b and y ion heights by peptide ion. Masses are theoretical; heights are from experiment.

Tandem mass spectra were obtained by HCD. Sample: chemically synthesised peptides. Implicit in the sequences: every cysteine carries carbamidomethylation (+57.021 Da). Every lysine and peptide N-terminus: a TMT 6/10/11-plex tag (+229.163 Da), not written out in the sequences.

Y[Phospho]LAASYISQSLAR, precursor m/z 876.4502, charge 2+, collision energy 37
BEGIN PEAKS
175.1190 → 74 "y1+",
246.1561 → 17 "y2+",
359.2401 → 13 "y3+",
446.2722 → 23 "y4+",
473.1999 → 100 "b1+",
574.3307 → 14 "y5+",
586.2839 → 41 "b2+",
657.3210 → 54 "b3+",
661.3628 → 35 "y6+",
728.3582 → 48 "b4+",
774.4468 → 19 "y7+",
815.3902 → 28 "b5+",
937.5101 → 20 "y8+",
978.4535 → 26 "b6+",
1024.5422 → 33 "y9+",
1091.5376 → 31 "b7+",
1095.5793 → 38 "y10+",
1166.6165 → 44 "y11+",
1178.5696 → 4 "b8+",
1279.7004 → 36 "y12+",
1306.6282 → 3 "b9+",
1393.6602 → 2 "b10+",
1577.7814 → 11 "b12+"
END PEAKS

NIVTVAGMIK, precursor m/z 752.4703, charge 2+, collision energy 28
BEGIN PEAKS
344.2131 → 50 "b1+",
376.2757 → 82 "y1+",
457.2972 → 94 "b2+",
489.3598 → 31 "y2+",
556.3656 → 88 "b3+",
620.4003 → 14 "y3+",
657.4133 → 48 "b4+",
677.4218 → 75 "y4+",
748.4589 → 100 "y5+",
756.4817 → 66 "b5+",
827.5188 → 53 "b6+",
847.5273 → 33 "y6+",
884.5403 → 14 "b7+",
948.5750 → 67 "y7+",
1015.5807 → 17 "b8+",
1047.6433 → 58 "y8+",
1128.6648 → 27 "b9+",
1160.7274 → 16 "y9+"
END PEAKS

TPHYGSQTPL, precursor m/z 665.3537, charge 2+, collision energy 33
BEGIN PEAKS
132.1019 → 6 "y1+",
229.1547 → 100 "y2+",
330.2024 → 18 "y3+",
331.2179 → 10 "b1+",
393.2108 → 11 "b5++",
436.7268 → 8 "b6++",
500.7561 → 51 "b7++",
551.2800 → 47 "b8++",
565.3296 → 38 "b3+",
599.8063 → 13 "b9++",
728.3929 → 15 "b4+",
785.4144 → 9 "b5+",
872.4464 → 10 "b6+",
1000.5049 → 19 "b7+",
1101.5526 → 16 "b8+"
END PEAKS

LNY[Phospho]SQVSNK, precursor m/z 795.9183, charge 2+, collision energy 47
BEGIN PEAKS
343.2543 → 100 "b1+",
376.2757 → 58 "y1+",
457.2972 → 100 "b2+",
490.3187 → 30 "y2+",
577.3507 → 59 "y3+",
676.4191 → 17 "y4+",
700.3268 → 24 "b3+",
787.3589 → 14 "b4+",
891.5097 → 8 "y6+",
915.4175 → 22 "b5+",
1014.4859 → 4 "b6+"
END PEAKS

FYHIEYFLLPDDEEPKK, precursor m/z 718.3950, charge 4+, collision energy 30
BEGIN PEAKS
339.1841 → 9 "b3++",
376.2757 → 2 "y1+",
395.7261 → 5 "b4++",
415.7968 → 7 "y3++",
460.2474 → 25 "b5++",
472.5976 → 8 "y8+++",
480.3181 → 3 "y4++",
510.2923 → 2 "y9+++",
540.3019 → 3 "b2+",
541.7791 → 36 "b6++",
544.8394 → 7 "y5++",
602.3529 → 9 "y6++",
615.3133 → 34 "b7++",
659.8664 → 5 "y7++",
671.8553 → 16 "b8++",
677.3608 → 10 "b3+",
708.3928 → 100 "y8++",
728.3973 → 3 "b9++",
764.9348 → 23 "y9++",
790.4449 → 3 "b4+",
821.4768 → 14 "y10++",
830.5864 → 2 "y3+",
895.0110 → 7 "y11++",
919.4875 → 3 "b5+",
976.5427 → 7 "y12++",
1041.0640 → 3 "y13++",
1082.5509 → 2 "b6+",
1229.6193 → 2 "b7+",
1342.7034 → 2 "b8+",
1415.7782 → 3 "y8+",
1455.7874 → 2 "b9+"
END PEAKS

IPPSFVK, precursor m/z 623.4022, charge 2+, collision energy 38
BEGIN PEAKS
343.2543 → 95 "b1+",
376.2757 → 28 "y1+",
403.7523 → 19 "y5++",
440.3070 → 3 "b2+",
452.2787 → 77 "y6++",
475.3441 → 15 "y2+",
622.4125 → 13 "y3+",
624.3918 → 2 "b4+",
709.4446 → 18 "y4+",
771.4603 → 1 "b5+",
806.4974 → 28 "y5+",
903.5501 → 100 "y6+"
END PEAKS